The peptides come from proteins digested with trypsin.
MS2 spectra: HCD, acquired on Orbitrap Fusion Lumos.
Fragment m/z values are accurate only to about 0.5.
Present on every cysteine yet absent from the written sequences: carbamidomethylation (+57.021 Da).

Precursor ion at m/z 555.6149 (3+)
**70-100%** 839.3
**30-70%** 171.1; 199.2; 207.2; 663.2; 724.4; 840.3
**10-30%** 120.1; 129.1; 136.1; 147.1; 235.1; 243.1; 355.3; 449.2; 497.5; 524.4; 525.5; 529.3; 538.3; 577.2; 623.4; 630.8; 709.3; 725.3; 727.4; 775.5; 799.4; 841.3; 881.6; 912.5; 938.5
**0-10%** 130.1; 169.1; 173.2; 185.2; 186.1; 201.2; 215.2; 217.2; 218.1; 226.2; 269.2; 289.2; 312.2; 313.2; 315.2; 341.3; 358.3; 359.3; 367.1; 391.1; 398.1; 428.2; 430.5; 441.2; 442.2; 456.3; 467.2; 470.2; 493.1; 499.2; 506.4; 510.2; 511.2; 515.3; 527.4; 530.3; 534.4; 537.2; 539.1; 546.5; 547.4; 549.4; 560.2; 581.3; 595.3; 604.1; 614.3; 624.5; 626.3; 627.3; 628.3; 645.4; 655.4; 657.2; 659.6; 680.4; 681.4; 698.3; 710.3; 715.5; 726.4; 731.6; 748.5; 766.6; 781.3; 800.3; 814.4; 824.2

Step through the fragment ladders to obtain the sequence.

The 3+ precursor at m/z 555.6149 corresponds to a neutral mass of 1663.823 Da.

y series (read from the C-terminus; start 19.018, water plus a proton):
y1 147.1: +128.1 = K/Q
y3 289.2: +142.1 = perhaps A + A
y4 449.2: +160.0 = C(+57.02)
y5 577.2: +128.0 = K/Q
y6 724.4: +147.2 = F
y7 839.3: +114.9 = D
y8 938.5: +99.2 = V
Difference between MH+ and the last y ion: 726.3 = a stretch of undetermined residues

Starting from a proton (1.007), the b series reads from the N-terminus:
b2 199.2: +198.2 = a gap that fits P + T, or V + V (order open)
b3 312.2: +113.0 = L/I
b4 441.2: +129.0 = E
b6 626.3: +185.1 = a gap that fits A + N, or G + K/Q (order open)
b7 727.4: +101.1 = T

The steps fix (198.2 Da)LE(185.1 Da)TVDF(K/Q)C(142.1 Da)(K/Q), where a mass stands for residues that they leave open. Read L as L or I.

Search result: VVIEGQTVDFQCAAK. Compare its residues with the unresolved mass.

- VV: calculated 198.137, observed 198.2
- GQ: calculated 185.080, observed 185.1
- AA: calculated 142.074, observed 142.1
The peptide's calculated mass is 1663.824 Da.

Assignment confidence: 0.99
Peak assignments: y1 147.1, y3 289.2, y4 449.2, y5 577.2, y6 724.4, y7 839.3, y8 938.5, b2 199.2, b3 312.2, b4 441.2, b6 626.3, b7 727.4, y1-H2O 129.1, y5-NH3 560.2, b7-H2O++ 355.3, a2 171.1, imm F 120.1, y6 isotope 725.3, y7 isotope 840.3